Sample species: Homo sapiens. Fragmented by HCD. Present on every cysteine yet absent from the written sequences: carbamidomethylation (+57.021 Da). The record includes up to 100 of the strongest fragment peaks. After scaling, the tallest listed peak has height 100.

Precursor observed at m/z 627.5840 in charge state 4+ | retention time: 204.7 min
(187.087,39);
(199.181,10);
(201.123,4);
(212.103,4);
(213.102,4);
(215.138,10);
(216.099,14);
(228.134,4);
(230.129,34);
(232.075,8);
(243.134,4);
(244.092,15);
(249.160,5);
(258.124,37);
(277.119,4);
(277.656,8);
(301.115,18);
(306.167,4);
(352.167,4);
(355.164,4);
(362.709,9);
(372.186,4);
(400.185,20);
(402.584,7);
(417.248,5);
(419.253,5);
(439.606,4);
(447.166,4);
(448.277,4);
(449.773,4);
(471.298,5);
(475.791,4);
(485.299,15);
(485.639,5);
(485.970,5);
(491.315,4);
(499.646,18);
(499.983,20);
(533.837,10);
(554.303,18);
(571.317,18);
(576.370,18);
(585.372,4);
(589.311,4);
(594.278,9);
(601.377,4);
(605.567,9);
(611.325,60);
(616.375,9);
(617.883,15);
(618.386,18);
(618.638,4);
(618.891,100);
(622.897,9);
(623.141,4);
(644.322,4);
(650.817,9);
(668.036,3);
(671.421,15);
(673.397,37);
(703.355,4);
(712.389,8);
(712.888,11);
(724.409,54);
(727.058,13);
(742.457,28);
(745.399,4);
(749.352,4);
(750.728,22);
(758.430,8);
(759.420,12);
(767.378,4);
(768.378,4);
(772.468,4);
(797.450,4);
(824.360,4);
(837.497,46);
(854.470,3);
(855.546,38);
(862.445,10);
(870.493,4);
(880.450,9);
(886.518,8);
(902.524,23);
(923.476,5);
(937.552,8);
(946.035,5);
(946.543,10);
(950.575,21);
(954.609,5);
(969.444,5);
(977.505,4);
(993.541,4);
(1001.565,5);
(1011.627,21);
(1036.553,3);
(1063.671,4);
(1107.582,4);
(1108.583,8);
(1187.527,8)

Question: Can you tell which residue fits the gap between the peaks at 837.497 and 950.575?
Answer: The distance between the peaks is 113.078, which fits the residue mass of leucine or isoleucine (L/I), 113.084.

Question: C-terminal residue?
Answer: R, arginine.

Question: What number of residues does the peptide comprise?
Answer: Peptide length = 22 residues.

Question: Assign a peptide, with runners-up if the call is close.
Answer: AWACQSPLGKEDTLLLIGHLER
Reliability: high, 99%

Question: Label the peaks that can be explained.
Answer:
611.33	y5
724.41	y6
837.50	y7
258.12	b2
230.13	a2
902.52	y16²⁺
750.73	y20³⁺
950.58	y8
554.30	y4
727.06	y19³⁺
946.54	y17²⁺+i
362.71	y6²⁺
277.66	y4²⁺
417.25	y3
419.25	y7²⁺
1001.57	y18-NH3²⁺
946.04	y17²⁺
797.45	y14²⁺
306.17	y5²⁺
447.17	ACQS internal
977.51	b18²⁺
1063.67	y9
475.79	y8²⁺

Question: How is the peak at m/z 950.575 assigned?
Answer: m/z 950.575 is y8: the last 8 residues (LLIGHLER), charge 1+.